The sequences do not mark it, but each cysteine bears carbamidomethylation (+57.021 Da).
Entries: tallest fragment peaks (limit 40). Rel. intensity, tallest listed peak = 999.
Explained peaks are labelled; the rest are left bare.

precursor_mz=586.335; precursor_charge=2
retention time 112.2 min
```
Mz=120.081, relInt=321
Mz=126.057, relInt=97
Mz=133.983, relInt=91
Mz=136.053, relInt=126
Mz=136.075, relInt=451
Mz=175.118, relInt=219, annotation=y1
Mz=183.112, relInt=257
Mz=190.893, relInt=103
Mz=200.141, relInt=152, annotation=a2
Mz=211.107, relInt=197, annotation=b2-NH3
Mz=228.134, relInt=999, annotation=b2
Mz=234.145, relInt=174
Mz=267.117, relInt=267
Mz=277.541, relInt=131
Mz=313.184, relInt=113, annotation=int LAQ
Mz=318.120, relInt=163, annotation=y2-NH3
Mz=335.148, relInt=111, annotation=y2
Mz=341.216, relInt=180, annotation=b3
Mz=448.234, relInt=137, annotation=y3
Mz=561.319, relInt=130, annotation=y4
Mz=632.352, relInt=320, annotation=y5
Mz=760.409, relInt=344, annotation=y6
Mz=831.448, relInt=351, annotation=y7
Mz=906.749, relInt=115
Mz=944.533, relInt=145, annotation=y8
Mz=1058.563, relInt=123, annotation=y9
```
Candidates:
#1 LNLAQALICR: 99%
Chemical formula: C50H90N16O14S
Explained intensity: 63%
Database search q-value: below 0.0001
Protein: Probable ATP-binding protein YheS (PMI2807, B4EYX1)
Protein positions: 158-167
Organism: Proteus mirabilis

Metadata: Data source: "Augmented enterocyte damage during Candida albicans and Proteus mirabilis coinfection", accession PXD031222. Species listed for the study: Candida albicans and Proteus mirabilis HI4320. Recorded for this sample: strain: HI4320; medium: KBM cell culture medium; treatment: none (unconditioned medium); time: 5 h. The protease here was trypsin. Acquisition was done on Q Exactive HF.